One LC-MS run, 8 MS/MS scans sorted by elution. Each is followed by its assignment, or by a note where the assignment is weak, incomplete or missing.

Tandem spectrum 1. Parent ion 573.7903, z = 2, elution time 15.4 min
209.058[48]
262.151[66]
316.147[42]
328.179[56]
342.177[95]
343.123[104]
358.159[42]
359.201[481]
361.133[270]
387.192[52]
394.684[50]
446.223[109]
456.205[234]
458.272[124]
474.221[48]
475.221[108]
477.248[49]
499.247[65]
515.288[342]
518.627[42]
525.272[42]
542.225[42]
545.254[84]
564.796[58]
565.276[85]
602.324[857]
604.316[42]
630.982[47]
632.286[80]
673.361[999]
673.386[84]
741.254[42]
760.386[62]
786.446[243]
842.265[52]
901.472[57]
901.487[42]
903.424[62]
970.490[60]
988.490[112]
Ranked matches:
1) ASSLE(cam)SGVPSR, 0.70
What each peak is: 262.151 y2; 342.177 y3-NH3; 359.201 y3; 458.272 y4; 474.221 internal SSLE(cam); 515.288 y5; 545.254 b5; 565.276 p-NH3++; 602.324 y6; 632.286 b6; 901.472 y8; 970.490 y9-H2O; 988.490 y9

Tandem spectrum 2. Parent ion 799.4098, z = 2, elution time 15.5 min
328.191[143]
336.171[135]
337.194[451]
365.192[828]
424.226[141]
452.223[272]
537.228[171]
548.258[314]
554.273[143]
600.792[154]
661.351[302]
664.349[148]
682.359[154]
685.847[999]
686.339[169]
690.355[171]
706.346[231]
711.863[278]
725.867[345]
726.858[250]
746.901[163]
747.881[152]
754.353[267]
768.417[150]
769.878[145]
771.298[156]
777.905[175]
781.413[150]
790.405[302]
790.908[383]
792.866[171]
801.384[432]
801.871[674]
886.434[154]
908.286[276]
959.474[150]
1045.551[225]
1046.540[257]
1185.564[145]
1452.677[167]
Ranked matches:
1) GGIHSTPSTVLSDQAK, 0.85
Molecular formula: C67H112N20O25 | Share of listed intensity explained: 33% | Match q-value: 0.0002 | Specificity: one end was not made by the enzyme
What each peak is: 365.192 b4; 424.226 a5; 452.223 b5; 661.351 y6; 685.847 y13++; 790.405 p-H2O++; 790.908 p-H2O++ isotope; 1045.551 y10

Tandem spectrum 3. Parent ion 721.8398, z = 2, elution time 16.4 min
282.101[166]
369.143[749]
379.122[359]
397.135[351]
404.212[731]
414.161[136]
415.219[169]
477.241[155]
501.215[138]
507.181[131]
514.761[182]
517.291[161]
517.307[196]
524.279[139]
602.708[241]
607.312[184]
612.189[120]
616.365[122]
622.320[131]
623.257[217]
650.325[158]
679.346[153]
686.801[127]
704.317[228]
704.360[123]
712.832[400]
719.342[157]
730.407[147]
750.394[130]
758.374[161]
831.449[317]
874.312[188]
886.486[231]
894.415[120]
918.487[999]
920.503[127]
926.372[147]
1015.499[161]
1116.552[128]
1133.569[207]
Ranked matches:
1) D(-h2o)DPSQSTNVLGEAK, 0.40
2) DD(-h2o)PSQSTNVLGEAK, 0.40
The peaks do not settle the modification site.
What each peak is for the first candidate: 379.122 b4-H2O; 397.135 b4; 404.212 y4; 507.181 b5-H2O; 517.291 y5; 607.312 y12-NH3++; 616.365 y6; 712.832 p-H2O++; 730.407 y7; 831.449 y8; 918.487 y9; 926.372 b9; 1116.552 y11-NH3; 1133.569 y11

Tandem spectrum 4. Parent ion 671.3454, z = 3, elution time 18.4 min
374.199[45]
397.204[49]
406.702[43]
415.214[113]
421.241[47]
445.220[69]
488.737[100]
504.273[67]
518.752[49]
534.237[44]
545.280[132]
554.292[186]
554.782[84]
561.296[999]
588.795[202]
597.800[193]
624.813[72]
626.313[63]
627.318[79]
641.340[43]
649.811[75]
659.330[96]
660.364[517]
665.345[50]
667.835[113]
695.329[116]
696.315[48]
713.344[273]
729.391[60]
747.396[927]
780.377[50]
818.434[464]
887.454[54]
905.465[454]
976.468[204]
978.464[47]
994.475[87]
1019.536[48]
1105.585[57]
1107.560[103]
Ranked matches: no confident match

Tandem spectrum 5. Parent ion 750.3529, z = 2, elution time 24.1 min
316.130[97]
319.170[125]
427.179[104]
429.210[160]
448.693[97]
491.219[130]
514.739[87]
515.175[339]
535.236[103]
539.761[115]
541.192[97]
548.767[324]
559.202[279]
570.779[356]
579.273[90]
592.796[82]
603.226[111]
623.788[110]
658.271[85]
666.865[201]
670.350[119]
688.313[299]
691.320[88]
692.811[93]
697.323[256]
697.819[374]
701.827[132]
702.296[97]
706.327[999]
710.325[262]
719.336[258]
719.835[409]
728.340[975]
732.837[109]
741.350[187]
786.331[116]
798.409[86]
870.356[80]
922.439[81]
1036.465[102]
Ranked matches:
1) WELLQQVDTSTR + an aluminium ion in place of three protons (+23.958 Da) (site open), 0.40
What each peak is: 316.130 b2; 429.210 b3; 592.796 y10++; 603.226 y5; 670.350 b5; 702.296 y6; 741.350 p-H2O++; 798.409 b6; 1036.465 b8

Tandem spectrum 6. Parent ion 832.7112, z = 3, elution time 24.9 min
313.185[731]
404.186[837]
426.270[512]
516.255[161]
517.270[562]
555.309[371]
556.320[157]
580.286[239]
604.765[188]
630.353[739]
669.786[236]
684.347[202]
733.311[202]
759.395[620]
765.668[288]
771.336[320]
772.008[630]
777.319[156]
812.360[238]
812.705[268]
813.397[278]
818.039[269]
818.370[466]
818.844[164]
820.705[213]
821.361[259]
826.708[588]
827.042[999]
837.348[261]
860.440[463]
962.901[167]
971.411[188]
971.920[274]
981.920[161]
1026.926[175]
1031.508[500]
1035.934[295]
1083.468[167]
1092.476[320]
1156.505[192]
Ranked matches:
1) IAQLEEELEEEQGNTELINDR with an aluminium ion in place of three protons (+23.958 Da); the site is not settled, 0.90
What each peak is: 313.185 b3; 404.186 y3; 426.270 b4; 516.255 y9++; 517.270 y4; 555.309 b5; 580.286 y10++; 630.353 y5; 684.347 b6; 759.395 y6; 771.336 y19+++; 826.708 p-H2O+++; 827.042 p-NH3+++; 837.348 b7; 860.440 y7; 962.901 y16-NH3++; 971.411 y16++; 971.920 y16++ isotope; 1026.926 y17-H2O++; 1031.508 y9; 1035.934 y17++; 1083.468 y18-H2O++; 1092.476 y18++; 1156.505 y19++

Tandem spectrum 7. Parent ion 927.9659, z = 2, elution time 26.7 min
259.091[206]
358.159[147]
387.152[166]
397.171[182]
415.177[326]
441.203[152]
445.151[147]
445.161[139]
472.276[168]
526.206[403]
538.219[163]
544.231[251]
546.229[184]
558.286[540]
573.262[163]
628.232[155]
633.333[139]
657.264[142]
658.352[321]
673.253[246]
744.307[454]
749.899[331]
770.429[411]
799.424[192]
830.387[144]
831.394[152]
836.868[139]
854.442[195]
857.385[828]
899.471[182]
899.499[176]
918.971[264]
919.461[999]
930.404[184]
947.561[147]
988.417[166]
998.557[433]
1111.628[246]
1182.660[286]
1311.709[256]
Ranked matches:
1) EEVGEEAIVELVEN(-nh3)GKK, 0.65
What each peak is: 259.091 b2; 358.159 b3; 387.152 internal GEEA; 397.171 b4-H2O; 415.177 b4; 526.206 b5-H2O; 544.231 b5; 558.286 y5; 744.307 b7; 770.429 y7; 854.442 y16-H2O++; 857.385 b8; 899.471 y8; 918.971 p-H2O++; 919.461 p-NH3++; 998.557 y9; 1111.628 y10; 1182.660 y11; 1311.709 y12

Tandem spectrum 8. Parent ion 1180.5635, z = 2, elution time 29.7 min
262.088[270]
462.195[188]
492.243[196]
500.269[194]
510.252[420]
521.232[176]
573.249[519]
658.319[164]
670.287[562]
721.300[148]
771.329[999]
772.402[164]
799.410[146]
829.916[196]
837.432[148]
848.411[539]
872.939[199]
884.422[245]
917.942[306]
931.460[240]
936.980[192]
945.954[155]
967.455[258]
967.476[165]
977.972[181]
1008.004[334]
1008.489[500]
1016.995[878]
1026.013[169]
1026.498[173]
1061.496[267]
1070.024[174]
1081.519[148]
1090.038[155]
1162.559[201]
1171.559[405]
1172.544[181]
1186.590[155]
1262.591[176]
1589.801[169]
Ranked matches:
1) ESEGGLFKPTDTLTLTC(cam)TVSGF, 0.90
Molecular formula: C103H162N24O37S | Share of listed intensity explained: 54% | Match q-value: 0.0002 | Specificity: one end was not made by the enzyme
What each peak is: 492.243 y5-H2O; 510.252 y5; 573.249 b6; 670.287 y6; 771.329 y7; 837.432 b16-NH3++; 848.411 b8; 884.422 y8; 967.455 y9-H2O; 1008.004 y19++; 1016.995 b19-H2O++; 1026.013 b19++; 1171.559 p-H2O++; 1262.591 b12; 1589.801 b15

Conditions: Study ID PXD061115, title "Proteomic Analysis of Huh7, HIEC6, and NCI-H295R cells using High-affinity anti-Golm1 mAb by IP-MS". Sample from Homo sapiens. Sample conditions: strain: NCI-H295R; treatment: control IgG pull-down; extract: immunoprecipitation. Protease: trypsin. Instrument | Bruker Daltonics timsTOF series.